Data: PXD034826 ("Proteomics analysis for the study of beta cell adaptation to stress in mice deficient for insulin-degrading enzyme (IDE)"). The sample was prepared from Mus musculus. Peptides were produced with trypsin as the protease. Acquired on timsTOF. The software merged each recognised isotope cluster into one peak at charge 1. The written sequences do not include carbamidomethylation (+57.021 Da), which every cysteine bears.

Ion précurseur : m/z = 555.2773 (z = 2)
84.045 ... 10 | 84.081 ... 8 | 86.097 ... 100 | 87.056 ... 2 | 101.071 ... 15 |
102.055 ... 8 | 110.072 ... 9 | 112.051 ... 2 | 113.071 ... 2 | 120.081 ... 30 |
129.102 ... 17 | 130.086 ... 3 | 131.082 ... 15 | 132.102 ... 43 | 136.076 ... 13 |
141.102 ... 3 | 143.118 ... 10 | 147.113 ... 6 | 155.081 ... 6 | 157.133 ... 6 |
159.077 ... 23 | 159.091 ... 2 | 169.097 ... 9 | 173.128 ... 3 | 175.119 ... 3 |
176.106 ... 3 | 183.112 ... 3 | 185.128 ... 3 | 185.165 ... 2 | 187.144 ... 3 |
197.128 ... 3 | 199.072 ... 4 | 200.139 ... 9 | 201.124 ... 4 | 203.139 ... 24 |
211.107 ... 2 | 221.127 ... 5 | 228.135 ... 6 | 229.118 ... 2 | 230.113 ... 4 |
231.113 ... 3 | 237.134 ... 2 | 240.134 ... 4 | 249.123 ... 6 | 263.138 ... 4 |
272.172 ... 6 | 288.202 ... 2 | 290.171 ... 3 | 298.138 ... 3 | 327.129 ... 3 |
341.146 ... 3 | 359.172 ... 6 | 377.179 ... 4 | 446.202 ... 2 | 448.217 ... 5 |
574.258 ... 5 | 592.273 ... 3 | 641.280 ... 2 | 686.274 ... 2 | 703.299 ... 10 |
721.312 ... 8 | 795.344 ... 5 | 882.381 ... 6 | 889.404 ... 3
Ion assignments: y(2) +LA 203.139, y(3) +S 290.171, b(5)²⁺ 230.113, b(7) +DF 721.312, y(2)-H2O 185.128, b(2)-H2O 199.072, b(7)-H2O 703.299, b(9)-H2O 889.404, internal-KGDF 448.217, imm. K-NH3 84.081, imm. L/I 86.097, imm. F 120.081
Assignment: TDGKGDFVSLA
Confidence: favoured, 80%
Precursor neutral mass: 1108.540 Da